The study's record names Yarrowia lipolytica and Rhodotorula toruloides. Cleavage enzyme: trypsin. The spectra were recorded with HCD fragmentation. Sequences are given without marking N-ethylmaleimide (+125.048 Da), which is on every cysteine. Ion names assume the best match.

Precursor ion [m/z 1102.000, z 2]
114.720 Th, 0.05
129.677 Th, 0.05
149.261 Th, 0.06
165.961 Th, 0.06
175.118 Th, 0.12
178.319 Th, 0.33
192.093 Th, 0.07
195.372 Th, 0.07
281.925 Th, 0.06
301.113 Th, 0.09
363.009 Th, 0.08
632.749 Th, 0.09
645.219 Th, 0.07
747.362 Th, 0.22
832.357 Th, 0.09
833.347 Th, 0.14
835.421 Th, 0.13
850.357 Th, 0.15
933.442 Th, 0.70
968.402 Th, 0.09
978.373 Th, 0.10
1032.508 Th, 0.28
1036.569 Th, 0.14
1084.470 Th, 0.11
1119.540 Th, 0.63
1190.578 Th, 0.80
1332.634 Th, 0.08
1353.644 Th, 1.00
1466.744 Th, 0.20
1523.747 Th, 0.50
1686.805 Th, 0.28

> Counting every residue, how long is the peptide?
It has 19 residues.

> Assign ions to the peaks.
m/z 175.118: y1
m/z 747.362: y6
m/z 933.442: y7
m/z 1032.508: y8
m/z 1119.540: y9
m/z 1190.578: y10
m/z 1353.644: y11
m/z 1523.747: y13
m/z 1686.805: y14
m/z 301.113: b3
m/z 850.357: b8

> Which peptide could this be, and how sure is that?
ANDSEYGLYASVWTQDIDR
How sure: 99%

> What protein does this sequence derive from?
Aldehyde dehydrogenase (Rt10032_c14g5361, A0A511KPA0, Rhodotorula toruloides), residues 401 to 419; it is shared, with other genes numbering 2.